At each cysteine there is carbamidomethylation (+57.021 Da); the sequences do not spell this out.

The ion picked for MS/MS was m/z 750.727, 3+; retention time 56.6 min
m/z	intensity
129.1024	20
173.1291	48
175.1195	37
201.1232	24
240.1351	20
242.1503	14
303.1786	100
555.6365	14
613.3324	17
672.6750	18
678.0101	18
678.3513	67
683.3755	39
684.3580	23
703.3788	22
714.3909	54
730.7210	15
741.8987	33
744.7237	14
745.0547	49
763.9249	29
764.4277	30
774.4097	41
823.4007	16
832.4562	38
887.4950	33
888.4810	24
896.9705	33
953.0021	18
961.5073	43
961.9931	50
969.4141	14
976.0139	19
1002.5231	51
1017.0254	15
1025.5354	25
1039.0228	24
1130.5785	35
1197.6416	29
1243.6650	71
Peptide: SLQEEHVAVAQLREEAERR, probable
PTMs: none | Molecular formula: C93H156N32O33 | Calculated monoisotopic mass: 2249.1513 Da | Explained intensity: 37% | Protein: Plectin (PLEC, Q15149) | Location: 1732-1750 | Precursor neutral mass: 2249.159 Da
Ions assigned: y1 +R (175.1195) | y12^2 (714.3909) | y13^2 +V (763.9249) | y14^2 +H (832.4562) | y15^2 +E (896.9705) | y16^2 +E (961.5073) | y17^2 +Q (1025.5354) | b2 +SL (201.1232) | b7 (823.4007) | y17-17^2 (1017.0254) | a2 (173.1291) | precursor-18^3 (744.7237) | precursor-17^3 (745.0547) | int AVA (242.1503) | y13^2 M+1 (764.4277)
Probably mixed in: KQLQDIATLADQR/2 at m/z 750.41, with y2 (303.1786) | b5 (613.3324) | y6 (703.3788) | y7 (774.4097) | y8 (887.4950) | y9 (1002.5231) | y10 (1130.5785) | y11 (1243.6650)

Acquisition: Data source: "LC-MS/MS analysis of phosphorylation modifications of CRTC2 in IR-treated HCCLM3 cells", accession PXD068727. The sample under study is from Homo sapiens. Recorded for this sample: strain: HCCLM3; material: cells; treatment: ionizing irradiation; extract: CRTC2 pull-down, tryptic digest. Proteins were proteolysed with trypsin. Fragmentation was carried out by HCD, with Orbitrap Eclipse as the instrument.